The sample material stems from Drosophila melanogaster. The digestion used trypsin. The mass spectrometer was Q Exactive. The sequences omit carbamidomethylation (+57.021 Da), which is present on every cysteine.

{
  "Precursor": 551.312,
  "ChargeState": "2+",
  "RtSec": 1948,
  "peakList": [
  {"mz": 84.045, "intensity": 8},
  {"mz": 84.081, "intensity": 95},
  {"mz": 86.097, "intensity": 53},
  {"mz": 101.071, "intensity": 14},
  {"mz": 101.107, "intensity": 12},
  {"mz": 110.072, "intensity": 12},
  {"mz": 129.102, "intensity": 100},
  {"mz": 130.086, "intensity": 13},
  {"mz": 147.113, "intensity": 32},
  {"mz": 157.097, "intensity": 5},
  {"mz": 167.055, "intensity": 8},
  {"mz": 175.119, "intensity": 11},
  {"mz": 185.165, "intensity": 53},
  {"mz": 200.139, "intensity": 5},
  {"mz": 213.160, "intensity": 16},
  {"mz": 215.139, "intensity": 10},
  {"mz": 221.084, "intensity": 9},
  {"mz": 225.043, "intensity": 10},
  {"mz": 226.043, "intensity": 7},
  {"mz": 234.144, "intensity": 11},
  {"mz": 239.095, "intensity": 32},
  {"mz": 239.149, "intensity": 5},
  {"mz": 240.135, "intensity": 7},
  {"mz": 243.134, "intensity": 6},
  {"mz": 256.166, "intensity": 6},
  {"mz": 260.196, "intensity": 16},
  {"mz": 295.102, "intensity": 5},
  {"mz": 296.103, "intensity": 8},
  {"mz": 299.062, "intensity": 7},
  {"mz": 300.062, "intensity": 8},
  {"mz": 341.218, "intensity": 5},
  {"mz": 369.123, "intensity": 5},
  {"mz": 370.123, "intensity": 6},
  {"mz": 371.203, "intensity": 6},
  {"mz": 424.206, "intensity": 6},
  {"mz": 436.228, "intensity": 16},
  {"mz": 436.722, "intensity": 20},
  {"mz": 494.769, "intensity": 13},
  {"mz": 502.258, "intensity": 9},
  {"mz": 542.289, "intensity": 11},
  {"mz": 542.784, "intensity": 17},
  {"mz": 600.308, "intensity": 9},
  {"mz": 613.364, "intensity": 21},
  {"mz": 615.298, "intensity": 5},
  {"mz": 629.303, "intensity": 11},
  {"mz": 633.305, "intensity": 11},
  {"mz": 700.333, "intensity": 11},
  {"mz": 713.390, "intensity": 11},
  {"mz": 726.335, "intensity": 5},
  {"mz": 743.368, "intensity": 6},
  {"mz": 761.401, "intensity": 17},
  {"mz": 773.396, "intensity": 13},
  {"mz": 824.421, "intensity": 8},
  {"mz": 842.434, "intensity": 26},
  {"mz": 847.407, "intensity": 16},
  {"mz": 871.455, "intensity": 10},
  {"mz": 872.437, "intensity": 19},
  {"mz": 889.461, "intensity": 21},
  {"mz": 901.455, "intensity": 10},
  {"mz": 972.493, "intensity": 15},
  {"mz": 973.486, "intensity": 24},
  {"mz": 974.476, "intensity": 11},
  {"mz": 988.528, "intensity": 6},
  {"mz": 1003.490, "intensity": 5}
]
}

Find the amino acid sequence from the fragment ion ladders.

With a charge of 2+, the precursor at m/z 551.312 amounts to 1100.609 Da as a neutral molecule.

y ladder (C-terminus first), start = water + proton (19.018):
y1 147.113: +128.095 = K
y2 260.196: +113.083 = L/I
y 633.305: +373.109 = a stretch of undetermined residues
y 761.401: +128.096 = K
y 889.461: +128.060 = Q
y 988.528: +99.067 = V
The whole peptide (MH+) lies 113.09 above the last y ion, matching L/I

b series, read from the N-terminus, beginning at a proton (1.007):
b2 213.160: +212.153 = possibly L/I + V (order not shown)
b3 341.218: +128.058 = Q

Reading, N- to C-terminus: LVQK<gap 373.109>LK (unresolved stretches are given as masses). Leu and Ile weigh the same, so both are written L.

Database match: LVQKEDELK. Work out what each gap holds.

EDE accounts for the 373.109 gap (calc. 373.112).
Total: 1100.608 Da calculated, 1100.609 Da from the precursor.

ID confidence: secure
Labelled peaks:
* 147.113 = y1
* 260.196 = y2
* 633.305 = y5
* 761.401 = y6
* 889.461 = y7
* 988.528 = y8
* 494.769 = y8^2+
* 213.160 = b2
* 341.218 = b3
* 129.102 = y1-H2O
* 130.086 = y1-NH3
* 615.298 = y5-H2O
* 871.455 = y7-H2O
* 872.437 = y7-NH3
* 436.228 = y7-H2O^2+
* 436.722 = y7-NH3^2+
* 824.421 = b7-H2O
* 185.165 = a2
* 84.045 = Imm-E-H2O
* 84.081 = Imm-K-NH3
* 86.097 = Imm-L/I
* 101.071 = Imm-Q
* 101.107 = Imm-K
Another precursor seems to contribute: KAQCPIVER (2+), giving y1 175.119, b2 200.139, y5 613.364, y6 773.396, y7 901.455, y8 972.493